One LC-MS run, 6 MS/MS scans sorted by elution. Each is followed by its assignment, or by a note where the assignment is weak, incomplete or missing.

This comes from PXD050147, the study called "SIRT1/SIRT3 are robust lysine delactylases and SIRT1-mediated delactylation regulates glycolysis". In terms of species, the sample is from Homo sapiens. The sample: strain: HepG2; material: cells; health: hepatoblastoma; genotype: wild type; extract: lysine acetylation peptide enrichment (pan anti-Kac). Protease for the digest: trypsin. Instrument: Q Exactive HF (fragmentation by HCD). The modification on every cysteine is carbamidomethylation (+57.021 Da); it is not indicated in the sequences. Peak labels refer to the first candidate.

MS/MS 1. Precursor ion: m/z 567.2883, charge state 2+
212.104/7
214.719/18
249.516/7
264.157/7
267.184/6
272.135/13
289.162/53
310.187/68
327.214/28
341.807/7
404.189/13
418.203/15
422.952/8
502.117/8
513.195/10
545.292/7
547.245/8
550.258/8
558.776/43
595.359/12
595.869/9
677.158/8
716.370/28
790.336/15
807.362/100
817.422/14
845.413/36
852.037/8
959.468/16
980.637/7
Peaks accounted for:
* 289.162 = y2 +NR
* 418.203 = y3 +E
* 547.245 = y4 +E
* 807.362 = y6 +PY
* 404.189 = y6++
* 327.214 = b2 +K[Acetyl]R
* 716.370 = b5 +PYE
* 845.413 = b6 +E
* 959.468 = b7 +N
* 272.135 = y2-NH3
* 790.336 = y6-NH3
* 310.187 = b2-NH3
* 817.422 = a6
* 558.776 = precursor-NH3++
Interpretation: K[Acetyl]RPYEENR, 70%; alternatively [Acetyl]-KRPYEENR, 20%
Positional isomers that this scan does not fully resolve.
Observed mass: 1132.562 Da

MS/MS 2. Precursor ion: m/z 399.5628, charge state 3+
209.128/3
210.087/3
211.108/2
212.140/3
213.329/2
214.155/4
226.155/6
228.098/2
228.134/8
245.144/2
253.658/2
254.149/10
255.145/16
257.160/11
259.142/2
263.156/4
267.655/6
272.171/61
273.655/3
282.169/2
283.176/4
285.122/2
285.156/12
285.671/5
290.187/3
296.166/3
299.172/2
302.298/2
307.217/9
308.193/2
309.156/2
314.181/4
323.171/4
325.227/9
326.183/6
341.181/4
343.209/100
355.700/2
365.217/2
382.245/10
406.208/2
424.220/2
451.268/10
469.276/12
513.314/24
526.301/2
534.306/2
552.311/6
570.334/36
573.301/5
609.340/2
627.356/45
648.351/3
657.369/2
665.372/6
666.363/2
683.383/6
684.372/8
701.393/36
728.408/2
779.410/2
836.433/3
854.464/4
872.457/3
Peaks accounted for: no ion series assigned
Interpretation: none found
Observed mass: 1195.667 Da

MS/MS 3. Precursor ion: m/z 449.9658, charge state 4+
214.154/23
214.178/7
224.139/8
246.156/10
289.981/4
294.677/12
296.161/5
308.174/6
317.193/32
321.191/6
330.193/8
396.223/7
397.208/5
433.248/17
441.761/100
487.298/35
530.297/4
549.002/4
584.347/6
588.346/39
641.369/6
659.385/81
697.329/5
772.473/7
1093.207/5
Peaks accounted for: no ion series assigned
Interpretation: unidentified
Observed mass: 1795.834 Da

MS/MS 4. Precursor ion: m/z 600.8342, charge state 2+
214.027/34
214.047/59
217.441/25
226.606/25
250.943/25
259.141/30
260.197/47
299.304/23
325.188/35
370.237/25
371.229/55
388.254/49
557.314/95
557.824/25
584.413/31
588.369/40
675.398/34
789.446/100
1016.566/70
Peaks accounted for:
* 260.197 = y2 +LK
* 388.254 = y3 +Q
* 588.369 = y5 +SI
* 675.398 = y6 +S
* 789.446 = y7 +N
* 1016.566 = y9 +GK[Acetyl]
* 557.314 = y10++ +P
* 371.229 = y3-NH3
* 325.188 = int PGK[Acetyl]
Interpretation: SPGK[Acetyl]NSSIQLK, 99%
Formula: C51H89N15O18
Theoretical neutral mass: 1199.6510 Da
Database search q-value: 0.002
Observed mass: 1199.654 Da

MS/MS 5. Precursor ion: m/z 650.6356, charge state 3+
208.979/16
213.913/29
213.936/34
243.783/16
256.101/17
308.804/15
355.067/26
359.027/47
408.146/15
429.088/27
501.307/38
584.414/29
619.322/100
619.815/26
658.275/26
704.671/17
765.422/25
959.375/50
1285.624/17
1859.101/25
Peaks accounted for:
* 501.307 = y4
* 765.422 = y6 +YT
* 658.275 = b5
* 959.375 = b7 +WD
Interpretation: NREEEWDPEYTPK[Acetyl]SK, 85%
Formula: C85H124N22O31
Theoretical neutral mass: 1948.8803 Da
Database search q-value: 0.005
Observed mass: 1948.885 Da

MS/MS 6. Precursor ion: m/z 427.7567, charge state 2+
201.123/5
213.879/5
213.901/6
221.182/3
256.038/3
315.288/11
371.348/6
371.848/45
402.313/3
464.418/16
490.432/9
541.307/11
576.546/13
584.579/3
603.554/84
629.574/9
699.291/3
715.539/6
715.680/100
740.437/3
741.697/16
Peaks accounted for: no ion series assigned
Interpretation: no peptide assigned
Observed mass: 853.499 Da